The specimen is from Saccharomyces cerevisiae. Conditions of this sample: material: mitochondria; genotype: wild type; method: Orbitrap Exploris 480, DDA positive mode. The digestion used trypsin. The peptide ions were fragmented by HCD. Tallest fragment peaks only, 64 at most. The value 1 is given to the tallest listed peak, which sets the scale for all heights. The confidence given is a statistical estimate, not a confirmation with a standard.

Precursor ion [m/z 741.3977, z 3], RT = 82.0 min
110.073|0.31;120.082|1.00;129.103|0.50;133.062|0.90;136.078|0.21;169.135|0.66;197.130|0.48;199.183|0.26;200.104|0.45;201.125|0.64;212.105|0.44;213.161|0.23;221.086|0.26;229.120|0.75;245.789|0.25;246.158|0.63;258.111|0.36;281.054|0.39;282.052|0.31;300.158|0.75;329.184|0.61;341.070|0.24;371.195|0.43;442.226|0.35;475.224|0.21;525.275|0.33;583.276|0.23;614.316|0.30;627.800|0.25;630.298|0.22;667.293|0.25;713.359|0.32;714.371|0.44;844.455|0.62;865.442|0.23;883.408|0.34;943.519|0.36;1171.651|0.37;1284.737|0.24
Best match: DLAAATAESAPNAAILVISNPVN (prob. 0.90)
PTMs: none
Elemental formula: C96H160N26O34
Calculated monoisotopic mass: 2221.1590 Da
Error: +5.5 ppm
Intensity explained: 29%
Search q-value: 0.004
Termini: one end was not made by the enzyme
Stretches of unproven order: D1-L2, A5-A7, E8-N20, P21-V22
Explained peaks:
mz,ion
133.062,y1
229.120,b2
300.158,b3
201.125,a2
329.184,y3
371.195,b4
525.275,b6-H2O
614.316,b7